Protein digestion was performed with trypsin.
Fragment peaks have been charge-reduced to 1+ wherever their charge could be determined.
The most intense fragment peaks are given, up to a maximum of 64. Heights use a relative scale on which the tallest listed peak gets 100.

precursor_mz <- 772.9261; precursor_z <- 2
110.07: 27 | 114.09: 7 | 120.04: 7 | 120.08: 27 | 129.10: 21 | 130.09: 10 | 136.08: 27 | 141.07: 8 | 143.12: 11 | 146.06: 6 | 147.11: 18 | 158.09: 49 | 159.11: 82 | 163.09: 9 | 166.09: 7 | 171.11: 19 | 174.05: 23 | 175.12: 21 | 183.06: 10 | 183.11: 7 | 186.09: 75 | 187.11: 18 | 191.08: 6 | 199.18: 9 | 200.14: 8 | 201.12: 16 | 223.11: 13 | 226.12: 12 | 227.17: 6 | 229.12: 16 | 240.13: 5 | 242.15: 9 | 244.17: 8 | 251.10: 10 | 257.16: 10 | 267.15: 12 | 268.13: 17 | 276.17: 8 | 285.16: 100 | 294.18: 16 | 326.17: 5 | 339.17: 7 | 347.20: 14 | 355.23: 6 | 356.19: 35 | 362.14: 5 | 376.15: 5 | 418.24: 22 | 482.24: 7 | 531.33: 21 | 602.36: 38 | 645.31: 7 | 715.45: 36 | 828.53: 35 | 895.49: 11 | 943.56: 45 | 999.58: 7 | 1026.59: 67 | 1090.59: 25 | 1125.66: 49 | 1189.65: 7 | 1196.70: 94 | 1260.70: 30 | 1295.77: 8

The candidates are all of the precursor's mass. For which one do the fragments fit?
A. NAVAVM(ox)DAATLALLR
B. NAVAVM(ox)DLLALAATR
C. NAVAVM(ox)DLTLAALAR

The peptide is NAVAVM(ox)DLLALAATR (B). Matched b and y ions: 9 for A, 15 for B and 10 for C.

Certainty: 0.99
Fragment matches: [(143.12, "internal AV-CO"), (158.09, "a2+"), (171.11, "internal AV"), (175.12, "y1+"), (186.09, "b2+"), (199.18, "internal LL-CO"), (201.12, "internal DL-CO"), (227.17, "internal LL"), (229.12, "internal DL"), (242.15, "internal AVA"), (257.16, "a3+"), (267.15, "b3-H2O+"), (268.13, "b3-NH3+"), (276.17, "y2+"), (285.16, "b3+"), (339.17, "b4-NH3+"), (347.20, "y3+"), (356.19, "b4+"), (362.14, "internal VM(ox)D"), (376.15, "internal M(ox)DL"), (418.24, "y4+"), (531.33, "y5+"), (602.36, "y6+"), (715.45, "y7+"), (828.53, "y8+"), (943.56, "y9+"), (1026.59, "y10-CH4SO+"), (1090.59, "y10+"), (1125.66, "y11-CH4SO+"), (1189.65, "y11+"), (1196.70, "y12-CH4SO+"), (1260.70, "y12+"), (1295.77, "y13-CH4SO+")]